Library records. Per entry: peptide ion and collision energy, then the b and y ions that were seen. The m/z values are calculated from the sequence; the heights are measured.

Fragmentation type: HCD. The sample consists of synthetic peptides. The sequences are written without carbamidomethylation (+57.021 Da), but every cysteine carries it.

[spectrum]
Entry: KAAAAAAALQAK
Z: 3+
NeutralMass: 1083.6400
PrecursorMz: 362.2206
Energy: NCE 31
m/z (Th)	intensity	Ion
743.441	0.02	y8
672.404	0.09	y7
626.362	0.08	b8
601.367	0.48	y6
555.325	0.34	b7
530.330	0.95	y5
484.288	0.99	b6
459.293	0.85	y4
413.251	1.00	b5
346.208	0.35	y3
342.214	0.43	b4
301.187	0.02	y6++
271.176	0.15	b3
265.668	0.05	y5++
230.150	0.07	y4++
218.150	0.46	y2
200.139	0.11	b2
147.113	0.24	y1

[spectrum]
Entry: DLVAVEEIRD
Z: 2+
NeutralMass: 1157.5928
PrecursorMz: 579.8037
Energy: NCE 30
m/z (Th)	intensity	Ion
930.489	0.25	y8
831.421	1.00	y7
760.384	0.42	y6
661.315	0.41	y5
627.335	0.02	b6
532.273	0.17	y4
498.292	0.02	b5
465.748	0.03	y8++
403.230	0.13	y3
399.224	0.21	b4
380.695	0.04	y6++
328.187	0.34	b3
290.146	0.06	y2
229.118	0.69	b2
134.045	0.02	y1

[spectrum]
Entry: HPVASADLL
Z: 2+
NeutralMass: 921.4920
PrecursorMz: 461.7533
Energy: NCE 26
m/z (Th)	intensity	Ion
791.405	0.55	b8
678.321	1.00	b7
563.294	0.07	b6
492.257	0.04	b5
405.224	0.03	b4
339.664	0.02	b7++
334.187	0.03	b3
282.150	0.02	b6++
245.186	0.12	y2
235.119	0.07	b2
132.102	0.48	y1

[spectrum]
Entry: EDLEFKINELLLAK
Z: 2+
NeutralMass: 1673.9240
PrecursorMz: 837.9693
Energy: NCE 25
m/z (Th)	intensity	Ion
1528.826	0.09	b13
1457.789	0.14	b12
1344.705	0.19	b11
1317.778	0.07	y11
1231.620	0.11	b10
1188.735	0.37	y10
1118.536	0.09	b9
1041.667	0.35	y9
989.494	0.04	b8
913.572	0.47	y8
875.451	0.21	b7
800.488	0.33	y7
773.448	0.18	y13++
764.917	0.05	b13++
762.367	0.09	b6
729.398	0.11	b12++
715.935	1.00	y12++
686.445	0.04	y6
672.856	0.25	b11++
659.392	0.14	y11++
634.272	0.18	b5
616.314	0.16	b10++
594.871	0.19	y10++
559.772	0.04	b9++
557.402	0.09	y5
521.337	0.04	y9++
487.203	0.26	b4
444.318	0.12	y4
358.161	0.14	b3
331.234	0.30	y3
245.077	0.12	b2
218.150	0.40	y2
147.113	0.18	y1

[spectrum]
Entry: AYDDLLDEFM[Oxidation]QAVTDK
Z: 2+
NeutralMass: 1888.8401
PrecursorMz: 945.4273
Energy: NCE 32
m/z (Th)	intensity	Ion
1655.747	0.06	y14
1540.720	0.04	y13
1425.693	0.09	y12
1312.609	0.49	y11
1229.503	0.03	b10
1199.525	0.79	y10
1084.498	0.27	y9
1082.468	0.05	b9
955.455	0.31	y8
935.399	0.06	b8
808.387	0.25	y7
806.357	0.07	b7
691.330	0.09	b6
661.352	0.24	y6
578.246	0.35	b5
465.162	0.76	b4
462.256	0.45	y4
363.187	1.00	y3
350.135	0.39	b3
262.140	0.30	y2
235.108	0.64	b2
147.113	0.23	y1

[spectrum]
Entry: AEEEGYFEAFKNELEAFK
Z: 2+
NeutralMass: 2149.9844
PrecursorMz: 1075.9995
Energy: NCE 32
m/z (Th)	intensity	Ion
1857.818	0.05	b16
1821.869	0.06	y15
1692.827	0.18	y14
1544.654	0.08	b13
1472.742	0.77	y12
1325.674	0.63	y11
1196.631	0.64	y10
1173.474	0.08	b10
1125.594	0.62	y9
1040.481	0.04	y17++
1026.405	0.09	b9
978.525	0.52	y8
975.960	0.21	y16++
955.368	0.14	b8
911.438	0.24	y15++
850.430	0.57	y7
846.917	0.35	y14++
829.373	0.06	b14++
826.325	0.19	b7
818.406	0.12	y13++
772.831	0.05	b13++
736.875	0.16	y12++
736.388	0.20	y6
679.257	0.31	b6
607.345	0.27	y5
516.194	0.21	b5
494.261	0.41	y4
459.172	0.13	b4
365.218	0.65	y3
330.130	0.50	b3
294.181	0.88	y2
201.087	1.00	b2
147.113	0.50	y1

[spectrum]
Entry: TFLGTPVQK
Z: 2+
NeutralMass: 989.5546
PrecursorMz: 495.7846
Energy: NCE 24
m/z (Th)	intensity	Ion
889.514	0.02	y8
844.456	0.02	b8
742.446	1.00	y7
629.362	0.52	y6
572.340	0.04	y5
520.277	0.01	b5
471.293	0.14	y4
445.261	0.03	y8++
419.229	0.01	b4
371.727	0.04	y7++
362.207	0.09	b3
275.171	0.02	y2
249.123	0.59	b2
147.113	0.07	y1

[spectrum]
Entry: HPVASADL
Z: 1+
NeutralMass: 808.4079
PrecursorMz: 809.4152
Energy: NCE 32
m/z (Th)	intensity	Ion
678.321	0.33	b7
672.356	0.37	y7
575.304	0.05	y6
563.294	0.07	b6
492.257	0.09	b5
476.235	0.05	y5
405.224	0.21	b4
334.187	0.22	b3
318.166	0.03	y3
247.129	0.07	y2
235.119	1.00	b2

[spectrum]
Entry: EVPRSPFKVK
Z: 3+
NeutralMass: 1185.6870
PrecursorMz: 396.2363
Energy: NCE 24
m/z (Th)	intensity	Ion
618.397	0.02	y5
529.329	0.02	y9++
521.345	0.03	y4
520.798	0.03	b9++
479.795	1.00	y8++
431.269	0.03	y7++
374.276	0.03	y3
353.218	0.01	y6++
309.702	0.02	y5++
246.181	0.03	y2
229.118	0.04	b2
147.113	0.04	y1

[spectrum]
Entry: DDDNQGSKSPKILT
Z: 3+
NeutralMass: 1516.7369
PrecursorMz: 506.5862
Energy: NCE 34
m/z (Th)	intensity	Ion
947.370	0.04	b9
930.562	0.06	y9
701.862	0.06	y13++
699.847	0.04	b13++
658.413	0.07	y6
644.349	0.22	y12++
643.305	0.09	b12++
588.190	0.04	b5
586.835	0.09	y11++
529.814	0.06	y10++
474.329	0.04	y4
465.785	0.09	y9++
460.131	0.07	b4
393.758	0.02	y7++
346.234	0.02	y3
346.088	0.13	b3
286.194	0.06	y5++
233.150	0.44	y2
231.061	0.89	b2
120.066	1.00	y1

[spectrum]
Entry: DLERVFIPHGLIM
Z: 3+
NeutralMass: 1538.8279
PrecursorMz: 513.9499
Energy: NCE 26
m/z (Th)	intensity	Ion
873.483	0.10	b7
780.444	0.02	y7
760.399	0.11	b6
695.896	0.88	b12++
667.360	0.12	y6
656.366	0.14	y11++
639.354	1.00	b11++
613.330	0.04	b5
582.812	0.39	b10++
554.301	0.08	b9++
514.262	0.20	b4
513.794	0.04	y9++
437.245	0.01	b7++
380.703	0.02	b6++
334.183	0.01	y6++
263.142	0.05	y2
229.118	0.04	b2
150.058	0.58	y1

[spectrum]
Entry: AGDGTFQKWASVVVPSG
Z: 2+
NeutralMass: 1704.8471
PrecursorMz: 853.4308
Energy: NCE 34
m/z (Th)	intensity	Ion
1446.738	0.04	b14
1347.669	0.06	b13
1248.601	0.09	b12
1149.532	0.08	b11
1062.500	0.09	b10
991.463	0.07	b9
805.384	0.05	b8
677.289	0.07	b7
624.804	0.02	b12++
575.270	0.05	b11++
549.230	0.03	b6
531.754	0.03	b10++
496.235	0.02	b9++
402.162	0.03	b5
359.193	0.07	y4
260.124	1.00	y3
244.093	0.02	b3
163.071	0.06	y2